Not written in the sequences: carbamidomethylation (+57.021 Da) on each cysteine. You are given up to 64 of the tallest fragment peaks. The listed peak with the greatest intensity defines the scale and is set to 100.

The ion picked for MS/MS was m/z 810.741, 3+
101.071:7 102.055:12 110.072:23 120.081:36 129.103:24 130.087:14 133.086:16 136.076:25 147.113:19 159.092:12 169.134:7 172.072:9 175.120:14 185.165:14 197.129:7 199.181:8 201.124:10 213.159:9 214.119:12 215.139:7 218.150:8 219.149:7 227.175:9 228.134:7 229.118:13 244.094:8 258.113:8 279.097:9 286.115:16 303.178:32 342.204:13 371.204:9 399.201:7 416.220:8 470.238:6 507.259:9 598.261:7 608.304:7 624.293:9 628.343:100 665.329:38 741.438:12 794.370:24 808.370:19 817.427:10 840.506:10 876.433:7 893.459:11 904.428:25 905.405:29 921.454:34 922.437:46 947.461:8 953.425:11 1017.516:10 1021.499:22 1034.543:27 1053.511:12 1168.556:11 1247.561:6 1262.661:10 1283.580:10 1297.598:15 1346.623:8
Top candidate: GNNTHGNILLLDFVQEGTCTVK, very strong, 99%
Formula: C104H168N30O35S | Theoretical neutral mass: 2429.2009 Da | Intensity explained: 56% | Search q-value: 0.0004 | From protein: Variant-surface-glycoprotein phospholipase C (P09194) | Species: Trypanosoma brucei | Observed mass: 2429.201 Da
Ion assignments: immonium Q 101.071, immonium E 102.055, immonium H 110.072, immonium F 120.081, y1-H2O+ 129.103, y1-NH3+ 130.087, y1+ 147.113, b2+ 172.072, internal IL-CO 199.181, internal TV 201.124, internal IL 227.175, internal NI 228.134, internal LD 229.118, b3+ 286.115, internal LLD 342.204, y4+ 507.259, y5+ 608.304, y6+ 665.329, y7+ 794.370, b8+ 808.370, a9+ 893.459, b9-NH3+ 904.428, y8-NH3+ 905.405, b9+ 921.454, y8+ 922.437, b10-NH3+ 1017.516, y9+ 1021.499, b10+ 1034.543, y10+ 1168.556, b12+ 1262.661, y11+ 1283.580

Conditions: The biological source of the sample is Trypanosoma brucei. Sample details: material: cells; time: bloodstream form. Enzyme used for proteolysis: trypsin. MS used: Q Exactive. Fragment peaks have been charge-reduced to 1+ wherever their charge could be determined.